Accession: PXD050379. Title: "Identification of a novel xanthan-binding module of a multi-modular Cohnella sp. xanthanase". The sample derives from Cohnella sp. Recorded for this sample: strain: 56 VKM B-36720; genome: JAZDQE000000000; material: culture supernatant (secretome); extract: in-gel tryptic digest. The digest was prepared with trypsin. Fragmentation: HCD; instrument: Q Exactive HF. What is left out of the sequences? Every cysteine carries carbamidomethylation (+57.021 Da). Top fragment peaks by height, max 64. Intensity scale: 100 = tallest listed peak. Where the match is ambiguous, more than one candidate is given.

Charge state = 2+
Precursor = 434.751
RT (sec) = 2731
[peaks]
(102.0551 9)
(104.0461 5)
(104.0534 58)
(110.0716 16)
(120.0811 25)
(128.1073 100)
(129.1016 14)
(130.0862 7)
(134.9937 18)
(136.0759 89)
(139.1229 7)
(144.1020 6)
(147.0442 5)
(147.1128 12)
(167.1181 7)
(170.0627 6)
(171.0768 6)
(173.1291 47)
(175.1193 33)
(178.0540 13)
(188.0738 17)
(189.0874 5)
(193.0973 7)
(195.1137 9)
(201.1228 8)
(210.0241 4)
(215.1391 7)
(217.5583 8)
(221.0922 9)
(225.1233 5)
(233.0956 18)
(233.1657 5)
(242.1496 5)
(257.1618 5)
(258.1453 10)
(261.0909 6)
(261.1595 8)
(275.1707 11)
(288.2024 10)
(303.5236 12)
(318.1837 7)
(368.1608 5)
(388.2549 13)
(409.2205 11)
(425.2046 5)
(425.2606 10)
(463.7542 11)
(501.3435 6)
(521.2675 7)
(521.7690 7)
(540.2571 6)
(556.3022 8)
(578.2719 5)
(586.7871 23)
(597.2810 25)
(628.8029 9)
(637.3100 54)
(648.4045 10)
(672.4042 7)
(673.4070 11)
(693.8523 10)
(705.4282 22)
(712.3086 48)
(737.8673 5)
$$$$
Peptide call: YGFIIQK (prob. 99%)
Calculated monoisotopic mass: 867.4854 Da | Bonds covered: 6 of 6 | Source protein: ABC transporter substrate-binding protein (KB449_22175, A0ABT6TLR7) | Residues: 185-191 | Measured neutral mass: 867.487 Da | Order not shown by the fragments: none
Assignments: 136.0759 imm. Y; 120.0811 imm. F; 705.4282 y6; 129.1016 y1-H2O; 388.2549 y3; 147.1128 y1; 275.1707 y2; 648.4045 y5; 258.1453 y2-NH3; 221.0922 b2; 130.0862 y1-NH3; 318.1837 internal GFI; 193.0973 a2; 501.3435 y4; 257.1618 y2-H2O; 368.1608 b3